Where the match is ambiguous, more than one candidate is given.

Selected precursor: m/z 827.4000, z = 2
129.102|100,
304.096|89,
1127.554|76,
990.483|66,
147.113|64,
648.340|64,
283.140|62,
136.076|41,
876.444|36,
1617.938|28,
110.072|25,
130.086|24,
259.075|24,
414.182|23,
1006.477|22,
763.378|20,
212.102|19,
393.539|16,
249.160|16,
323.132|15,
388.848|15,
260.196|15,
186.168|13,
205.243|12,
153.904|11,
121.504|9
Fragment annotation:
y1-18: 129.102
y9: 1127.554
y8: 990.483
y1: 147.113
y5: 648.340
b3: 283.140
y7: 876.444
immonium H: 110.072
y1-17: 130.086
b4: 414.182
b9: 1006.477
y6: 763.378
b2: 212.102
y2: 260.196
Suggested sequence: NPAMLHNIDQEMLK
Match confidence: probable
Modified residues: none | Chemical formula: C70H116N20O22S2 | Theoretical neutral mass: 1652.8014 Da | Intensity explained: 68% | Cleavages seen: 10 of 13 | Organism: Homo sapiens | Precursor neutral mass: 1652.785 Da | Stretches of unproven order: N1-P2, Q10-M12

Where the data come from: Sample species: Homo sapiens. These are HCD spectra.